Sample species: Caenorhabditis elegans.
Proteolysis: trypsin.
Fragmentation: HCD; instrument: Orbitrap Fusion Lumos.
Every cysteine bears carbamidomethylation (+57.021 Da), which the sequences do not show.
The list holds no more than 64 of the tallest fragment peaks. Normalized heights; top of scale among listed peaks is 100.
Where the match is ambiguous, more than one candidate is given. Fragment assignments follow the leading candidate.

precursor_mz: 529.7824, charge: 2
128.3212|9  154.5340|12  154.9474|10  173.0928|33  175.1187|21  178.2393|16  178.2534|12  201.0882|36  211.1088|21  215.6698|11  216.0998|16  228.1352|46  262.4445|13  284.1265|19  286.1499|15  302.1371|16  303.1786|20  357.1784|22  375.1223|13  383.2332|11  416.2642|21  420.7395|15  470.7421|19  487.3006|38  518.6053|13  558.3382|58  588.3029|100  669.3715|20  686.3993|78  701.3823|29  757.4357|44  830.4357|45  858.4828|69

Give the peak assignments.
175.1187 = y1 | 303.1786 = y2 | 416.2642 = y3 | 487.3006 = y4 | 558.3382 = y5 | 686.3993 = y6 | 757.4357 = y7 | 858.4828 = y8 | 201.0882 = b2 | 302.1371 = b3 | 286.1499 = y2-NH3 | 669.3715 = y6-NH3 | 420.7395 = y8-H2O 2+ | 284.1265 = b3-H2O | 173.0928 = a2

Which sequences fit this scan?
AETAQAAIQR - near certain